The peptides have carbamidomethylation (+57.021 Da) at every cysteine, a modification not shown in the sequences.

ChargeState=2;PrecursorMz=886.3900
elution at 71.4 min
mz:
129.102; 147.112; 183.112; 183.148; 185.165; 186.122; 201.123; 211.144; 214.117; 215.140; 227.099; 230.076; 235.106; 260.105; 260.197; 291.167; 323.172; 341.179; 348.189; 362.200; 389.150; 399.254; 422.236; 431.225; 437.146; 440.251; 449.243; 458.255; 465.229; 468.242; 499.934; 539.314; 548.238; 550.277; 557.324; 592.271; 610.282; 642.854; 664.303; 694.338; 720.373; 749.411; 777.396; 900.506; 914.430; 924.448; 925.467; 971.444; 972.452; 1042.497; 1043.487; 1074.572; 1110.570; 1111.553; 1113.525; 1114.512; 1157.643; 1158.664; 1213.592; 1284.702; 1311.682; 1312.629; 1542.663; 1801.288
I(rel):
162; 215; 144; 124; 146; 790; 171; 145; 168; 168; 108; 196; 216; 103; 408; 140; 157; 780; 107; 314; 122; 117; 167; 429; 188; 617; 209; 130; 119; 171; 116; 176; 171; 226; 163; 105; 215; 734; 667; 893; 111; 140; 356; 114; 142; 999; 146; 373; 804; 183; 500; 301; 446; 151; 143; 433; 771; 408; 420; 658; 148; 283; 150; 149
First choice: DNSSEESVFLNGMAGSK
Match confidence: confident, 99%
Also possible: nothing close
Mods: none; Error: -4.3 ppm; Explained intensity: 19%; Bond coverage: 8 of 16; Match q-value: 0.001; Protein match: Phosphoribosylformylglycinamidine synthase (ADE6, P38972); Location: 1231-1247; Species: Saccharomyces cerevisiae; Neutral mass: 1770.765 Da
Assignments: 129.102: y1-H2O; 147.112: y1; 230.076: b2; 291.167: y3; 362.200: y4; 664.303: y7; 777.396: y8; 924.448: y9; 1110.570: y11

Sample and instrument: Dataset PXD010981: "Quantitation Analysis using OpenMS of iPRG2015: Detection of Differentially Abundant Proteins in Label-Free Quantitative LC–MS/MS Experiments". Taxonomy: Saccharomyces cerevisiae. Recorded for this sample: strain: S288c (ATCC 204508); material: tryptic digest of whole cells with spiked-in protein digests; spike-in mixture: sample 1. The digestion used trypsin. Which instrument and fragmentation? Q Exactive and HCD.